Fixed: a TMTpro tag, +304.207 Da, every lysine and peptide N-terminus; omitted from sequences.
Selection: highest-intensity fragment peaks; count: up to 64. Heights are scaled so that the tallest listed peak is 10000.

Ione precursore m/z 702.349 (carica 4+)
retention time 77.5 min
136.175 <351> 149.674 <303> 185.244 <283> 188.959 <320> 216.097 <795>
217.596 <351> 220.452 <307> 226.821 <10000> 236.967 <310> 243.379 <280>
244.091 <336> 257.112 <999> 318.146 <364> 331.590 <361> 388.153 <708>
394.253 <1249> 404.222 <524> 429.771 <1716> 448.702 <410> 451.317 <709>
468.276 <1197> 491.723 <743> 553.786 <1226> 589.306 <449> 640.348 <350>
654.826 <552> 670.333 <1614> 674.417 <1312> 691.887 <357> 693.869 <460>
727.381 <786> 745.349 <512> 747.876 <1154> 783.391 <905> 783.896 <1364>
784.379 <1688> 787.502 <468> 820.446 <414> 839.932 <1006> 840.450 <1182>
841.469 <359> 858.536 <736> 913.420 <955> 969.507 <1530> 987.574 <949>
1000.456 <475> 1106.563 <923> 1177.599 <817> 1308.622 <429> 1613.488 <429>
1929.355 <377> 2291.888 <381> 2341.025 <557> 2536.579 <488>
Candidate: YSDNESQLASVMAHEISHVTQR (confidence 0.99)
PTMs: only the fixed ones
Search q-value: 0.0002
Neutral mass: 2805.367 Da
Stretches of unproven order: S2-D3, S10-V11, E15-I16, H18-V19, T20-R22
Fragment annotation:
* 318.146 = SVM internal
* 404.222 = y3
* 468.276 = b1
* 553.786 = y9^2+
* 589.306 = y10^2+
* 640.348 = y5
* 654.826 = y11^2+
* 670.333 = b3
* 727.381 = y6
* 747.876 = y13^2+
* 783.391 = y14^2+
* 783.896 = y14^2+ 13C
* 784.379 = b4
* 839.932 = y15^2+
* 913.420 = b5
* 969.507 = y8
* 1000.456 = b6
* 1106.563 = y9
* 1177.599 = y10
* 1308.622 = y11

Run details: The enzyme used for digestion was trypsin. Run on Orbitrap Fusion Lumos.